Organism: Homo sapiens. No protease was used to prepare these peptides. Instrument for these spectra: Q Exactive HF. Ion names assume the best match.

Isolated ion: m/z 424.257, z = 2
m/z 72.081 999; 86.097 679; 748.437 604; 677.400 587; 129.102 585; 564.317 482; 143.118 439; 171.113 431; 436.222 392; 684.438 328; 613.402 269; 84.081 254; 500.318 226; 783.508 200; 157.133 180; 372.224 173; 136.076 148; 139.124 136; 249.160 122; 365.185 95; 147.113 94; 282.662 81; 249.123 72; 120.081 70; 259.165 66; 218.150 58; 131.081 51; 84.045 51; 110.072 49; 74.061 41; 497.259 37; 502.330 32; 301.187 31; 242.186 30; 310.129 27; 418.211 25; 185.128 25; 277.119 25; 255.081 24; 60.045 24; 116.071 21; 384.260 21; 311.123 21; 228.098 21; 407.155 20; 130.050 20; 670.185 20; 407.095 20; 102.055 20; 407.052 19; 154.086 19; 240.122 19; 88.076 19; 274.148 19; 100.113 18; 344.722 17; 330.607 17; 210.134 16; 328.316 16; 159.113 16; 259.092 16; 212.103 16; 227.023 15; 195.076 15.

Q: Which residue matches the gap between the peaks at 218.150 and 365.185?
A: Measured gap 147.035 versus residue mass 147.035: a match to methionine (M) with oxidation.

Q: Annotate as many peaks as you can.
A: y1 +K 147.113, y2 +A 218.150, y3 +M[+15.9949] 365.185, y4 +A 436.222, y5 +K 564.317, y5^2+ 282.662, y6 +I 677.400, y7 +A 748.437, b2 +VA 171.113, y1-18 129.102, y3-64 301.187, y4-64 372.224, y4-18 418.211, y5-64 500.318, y5-17^2+ 274.148, y6-64 613.402, y7-64 684.438, a2 143.118, internal-AI-28 157.133, internal-AI 185.128, internal-IK 242.186, internal-AIKA 384.260, immonium V 72.081, immonium K-17 84.081, immonium L/I 86.097

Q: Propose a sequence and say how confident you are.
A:
1. VAIKAM[+15.9949]AK [0.99]

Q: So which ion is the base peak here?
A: The peak at m/z 72.081 is the ion immonium V, which here means the immonium ion of valine.

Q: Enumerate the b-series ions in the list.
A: b2.

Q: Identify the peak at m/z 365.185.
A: m/z: 365.185 | Ion: y3 | Description: the last 3 residues (MAK), charge 1+